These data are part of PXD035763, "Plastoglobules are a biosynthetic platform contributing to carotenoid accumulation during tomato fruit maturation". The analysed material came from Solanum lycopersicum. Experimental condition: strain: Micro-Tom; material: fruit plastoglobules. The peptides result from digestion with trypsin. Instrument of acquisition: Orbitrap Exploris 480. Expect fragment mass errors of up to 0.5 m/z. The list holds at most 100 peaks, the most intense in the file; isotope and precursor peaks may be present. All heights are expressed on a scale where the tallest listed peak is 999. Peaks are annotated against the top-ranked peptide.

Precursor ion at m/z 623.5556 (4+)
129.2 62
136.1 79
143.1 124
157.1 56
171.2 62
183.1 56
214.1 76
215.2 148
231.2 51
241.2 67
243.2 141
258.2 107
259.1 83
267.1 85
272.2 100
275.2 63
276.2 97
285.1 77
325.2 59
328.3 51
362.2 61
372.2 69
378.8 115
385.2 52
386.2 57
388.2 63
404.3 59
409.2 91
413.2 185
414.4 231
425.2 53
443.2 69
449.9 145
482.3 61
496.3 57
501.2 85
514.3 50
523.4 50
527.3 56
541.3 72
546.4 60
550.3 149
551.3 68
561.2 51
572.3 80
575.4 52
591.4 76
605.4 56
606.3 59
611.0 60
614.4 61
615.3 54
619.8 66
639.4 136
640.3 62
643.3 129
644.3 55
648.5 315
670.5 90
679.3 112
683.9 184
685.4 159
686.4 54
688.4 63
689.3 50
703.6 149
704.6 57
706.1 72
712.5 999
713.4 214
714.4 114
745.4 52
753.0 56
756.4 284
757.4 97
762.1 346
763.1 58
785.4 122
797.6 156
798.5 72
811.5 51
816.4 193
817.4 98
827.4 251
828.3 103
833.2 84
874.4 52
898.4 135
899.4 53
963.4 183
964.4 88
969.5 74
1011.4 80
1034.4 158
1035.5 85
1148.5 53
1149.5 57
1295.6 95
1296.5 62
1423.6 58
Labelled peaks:
- y2 +EK, 276.2
- y3 +H, 413.2
- y4 +H, 550.3
- y5 +E, 679.3
- y6 +H, 816.4
- y7 +F, 963.4
- y7(2+), 482.3
- y8 +A, 1034.4
- y9(2+) +F, 591.4
- y10(2+) +G, 619.8
- y11 +G, 1295.6
- y11(2+), 648.5
- y12(2+) +A, 683.9
- y13 +G, 1423.6
- y13(2+), 712.5
- y14(2+) +V, 762.1
- y15(2+) +A, 797.6
- y16(2+) +A, 833.2
- b2 +IE, 243.2
- b3 +E, 372.2
- b4 +E, 501.2
- b5 +I, 614.4
- b6 +A, 685.4
- b7 +A, 756.4
- b7(2+), 378.8
- b8 +A, 827.4
- b8(2+), 414.4
- b9 +A, 898.4
- b9(2+), 449.9
- b10 +A, 969.5
- y1-H2O, 129.2
- y2-H2O, 258.2
- y13-H2O(2+), 703.6
- a2, 215.2
- y4 M+1, 551.3
- b6 M+1, 686.4
- b7 M+1, 757.4
- y6 M+1, 817.4
- b8 M+1, 828.3
- b9 M+1, 899.4
- y7 M+1, 964.4
- y8 M+1, 1035.5
- y11 M+1, 1296.5
Top hit: IEEEIAAAAAVGAGGFAFHEHHEK
Chance of being right: 0.99
PTMs: none
Calculated monoisotopic mass: 2490.1928 Da
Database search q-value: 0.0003
Species: Solanum lycopersicum
Precursor neutral mass: 2490.193 Da
Order taken from the database: I1-E2, E23-K24